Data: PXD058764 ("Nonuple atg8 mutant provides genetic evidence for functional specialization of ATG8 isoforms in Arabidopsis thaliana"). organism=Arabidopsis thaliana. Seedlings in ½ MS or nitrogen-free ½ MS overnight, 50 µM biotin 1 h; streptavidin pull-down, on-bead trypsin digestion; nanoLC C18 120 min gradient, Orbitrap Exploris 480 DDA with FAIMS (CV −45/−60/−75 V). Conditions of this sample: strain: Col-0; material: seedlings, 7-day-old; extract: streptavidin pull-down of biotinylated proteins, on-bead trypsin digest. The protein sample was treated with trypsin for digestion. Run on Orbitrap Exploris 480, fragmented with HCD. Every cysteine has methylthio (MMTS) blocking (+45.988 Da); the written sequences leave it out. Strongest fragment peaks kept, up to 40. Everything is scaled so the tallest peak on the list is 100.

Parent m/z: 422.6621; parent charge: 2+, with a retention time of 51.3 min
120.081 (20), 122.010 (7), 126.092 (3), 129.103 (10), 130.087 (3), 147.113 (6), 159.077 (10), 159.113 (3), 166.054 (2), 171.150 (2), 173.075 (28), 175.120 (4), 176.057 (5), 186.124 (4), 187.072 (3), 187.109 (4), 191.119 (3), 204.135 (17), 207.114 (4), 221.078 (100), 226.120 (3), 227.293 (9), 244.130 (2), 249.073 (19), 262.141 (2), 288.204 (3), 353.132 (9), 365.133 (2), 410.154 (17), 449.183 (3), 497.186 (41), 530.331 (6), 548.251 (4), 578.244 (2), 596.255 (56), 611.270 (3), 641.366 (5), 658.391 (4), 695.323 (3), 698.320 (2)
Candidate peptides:
* CVVSGCGK: 99%
Formula: C31H57N9O10S4
Calculated mass: 843.3111 Da
Mass error: -1.7 ppm
Intensity explained: 70%
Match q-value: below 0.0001
Fragment annotation:
147.11  y1
204.14  y2
353.13  y3
410.15  y4
497.19  y5
596.26  y6
695.32  y7
249.07  b2
129.10  y1-H2O
130.09  y1-NH3
186.12  y2-H2O
187.11  y2-NH3
578.24  y6-H2O
122.01  a1
221.08  a2
226.12  internal-VSG-H2O
244.13  internal-VSG